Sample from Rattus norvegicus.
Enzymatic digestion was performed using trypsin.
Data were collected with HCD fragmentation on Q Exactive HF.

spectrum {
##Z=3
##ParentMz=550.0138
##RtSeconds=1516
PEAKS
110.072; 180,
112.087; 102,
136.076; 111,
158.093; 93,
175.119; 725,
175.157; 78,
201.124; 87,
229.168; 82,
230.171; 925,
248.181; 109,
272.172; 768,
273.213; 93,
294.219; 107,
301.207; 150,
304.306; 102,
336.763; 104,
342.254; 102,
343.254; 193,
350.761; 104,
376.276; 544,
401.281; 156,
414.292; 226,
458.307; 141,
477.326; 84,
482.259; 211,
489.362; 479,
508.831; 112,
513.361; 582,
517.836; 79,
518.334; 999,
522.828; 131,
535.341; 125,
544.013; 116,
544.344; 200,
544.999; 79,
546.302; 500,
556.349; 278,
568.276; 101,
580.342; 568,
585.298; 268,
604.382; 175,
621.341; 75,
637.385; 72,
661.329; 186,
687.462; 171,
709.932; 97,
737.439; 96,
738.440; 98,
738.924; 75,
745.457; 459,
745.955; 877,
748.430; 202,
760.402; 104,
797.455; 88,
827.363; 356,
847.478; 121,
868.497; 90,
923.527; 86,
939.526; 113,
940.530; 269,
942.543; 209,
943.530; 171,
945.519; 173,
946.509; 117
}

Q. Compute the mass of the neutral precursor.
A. M = (m/z − 1.00728) × 3 = 1647.020 Da.

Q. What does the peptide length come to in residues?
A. Residue count: 8.

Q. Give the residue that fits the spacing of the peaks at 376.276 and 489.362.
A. Gap: 113.086 | Match: leucine or isoleucine (L/I) | Residue mass: 113.084

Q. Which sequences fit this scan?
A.
1. (tmt)-K(tmt)LTNEDIK(tmt) [very high, 99%]

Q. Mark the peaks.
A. 230.171 whole tag; 294.219 b(1)(2+); 350.761 b(2)(2+); 376.276 y(1); 401.281 b(3)(2+); 458.307 b(4)(2+); 489.362 y(2); 522.828 b(5)(2+); 544.013 precursor-H2O(3+); 544.344 precursor-NH3(3+); 580.342 b(6)(2+); 847.478 y(5)

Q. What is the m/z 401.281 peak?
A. That's b(3)(2+) at m/z 401.281, in other words the first 3 residues (KLT), charge 2+.